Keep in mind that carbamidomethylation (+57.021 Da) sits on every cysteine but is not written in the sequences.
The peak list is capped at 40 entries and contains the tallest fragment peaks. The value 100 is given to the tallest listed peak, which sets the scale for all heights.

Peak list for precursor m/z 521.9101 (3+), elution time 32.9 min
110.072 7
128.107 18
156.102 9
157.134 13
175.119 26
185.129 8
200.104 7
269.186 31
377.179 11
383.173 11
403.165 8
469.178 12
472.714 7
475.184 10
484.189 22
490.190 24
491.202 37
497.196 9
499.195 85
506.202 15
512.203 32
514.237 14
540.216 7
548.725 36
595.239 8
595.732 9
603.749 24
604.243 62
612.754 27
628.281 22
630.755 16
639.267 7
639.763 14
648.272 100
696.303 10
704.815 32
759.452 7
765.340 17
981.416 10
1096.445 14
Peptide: [Acetyl]-LLAQDSEHNHSDR, almost certain
Chemical formula: C63H98N22O25; Precursor mass error: +0.7 ppm; Share of listed intensity explained: 64%; Bonds covered: 10 of 12; From protein: Voltage-dependent L-type calcium channel subunit beta-3 (CACNB3, P54284); Protein positions: 459-471; Organism: Homo sapiens; Neutral mass: 1562.708 Da
Ion assignments:
H immonium 110.072
a1 128.107
b1 156.102
internal-LA-CO 157.134
y1 175.119
internal-LA 185.129
internal-AQ 200.104
b2 269.186
y3 377.179
y6++ 383.173
y4 514.237
y9-NH3++ 540.216
y9++ 548.725
y10-H2O++ 603.749
y10-NH3++ 604.243
y10++ 612.754
y5 628.281
y11-H2O++ 639.267
y11-NH3++ 639.763
y11++ 648.272
y12-NH3++ 696.303
y12++ 704.815
y6 765.340
y8 981.416
y9 1096.445

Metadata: The sample comes from Homo sapiens. Peptides were generated by digestion with trypsin. Tandem mass spectra were obtained by HCD.